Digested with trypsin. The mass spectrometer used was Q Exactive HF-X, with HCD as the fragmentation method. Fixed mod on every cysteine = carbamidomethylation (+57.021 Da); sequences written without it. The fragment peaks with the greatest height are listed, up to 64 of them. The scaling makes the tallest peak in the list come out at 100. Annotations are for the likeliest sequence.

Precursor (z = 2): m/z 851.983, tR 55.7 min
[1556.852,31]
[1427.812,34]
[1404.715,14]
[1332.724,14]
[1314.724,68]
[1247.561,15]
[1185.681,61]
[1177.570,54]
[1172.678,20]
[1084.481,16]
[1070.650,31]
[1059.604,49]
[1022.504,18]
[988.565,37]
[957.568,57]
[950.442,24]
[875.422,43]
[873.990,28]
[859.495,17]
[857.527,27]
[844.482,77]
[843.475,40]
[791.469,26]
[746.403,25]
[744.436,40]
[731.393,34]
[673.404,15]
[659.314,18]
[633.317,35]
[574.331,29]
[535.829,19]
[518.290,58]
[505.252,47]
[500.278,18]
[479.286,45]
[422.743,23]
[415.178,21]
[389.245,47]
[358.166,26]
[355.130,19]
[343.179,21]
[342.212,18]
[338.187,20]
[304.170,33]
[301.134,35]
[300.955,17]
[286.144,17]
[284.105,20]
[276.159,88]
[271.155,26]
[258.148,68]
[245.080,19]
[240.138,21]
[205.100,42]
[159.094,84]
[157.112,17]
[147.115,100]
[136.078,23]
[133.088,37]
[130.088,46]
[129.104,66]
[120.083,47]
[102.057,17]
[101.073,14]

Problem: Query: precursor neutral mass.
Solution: Mass (neutral) 1701.951 Da, computed as (m/z − 1.00728) × 2.

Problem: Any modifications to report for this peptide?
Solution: Modifications to report: none.

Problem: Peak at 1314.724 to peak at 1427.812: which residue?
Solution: The gap equals 113.088 and corresponds to leucine or isoleucine (L/I), which has a residue mass of 113.084.

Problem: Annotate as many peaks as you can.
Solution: 102.057: immonium E, 129.104: y1-H2O, 130.088: y1-NH3, 136.078: immonium Y, 147.115: y1, 258.148: y2-H2O, 271.155: b2, 276.159: y2, 358.166: internal LDE, 389.245: y3, 422.743: b7²⁺, 479.286: b8²⁺, 500.278: y4-H2O, 518.290: y4, 535.829: b9²⁺, 633.317: y5, 731.393: b6, 746.403: y6, 843.475: parent-NH3²⁺, 844.482: b7, 859.495: y7, 957.568: b8, 1070.650: b9, 1185.681: b10, 1314.724: b11, 1427.812: b12, 1556.852: b13

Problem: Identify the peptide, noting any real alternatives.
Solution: RNPYSIILLDEIEK [confident, 99%]
Another precursor seems to contribute: EDQCLAMIAVADQIK (2+, m/z 852.93): 245.080: b2, 574.331: y5, 744.436: y7, 988.565: y9, 1059.604: y10, 1332.724: y12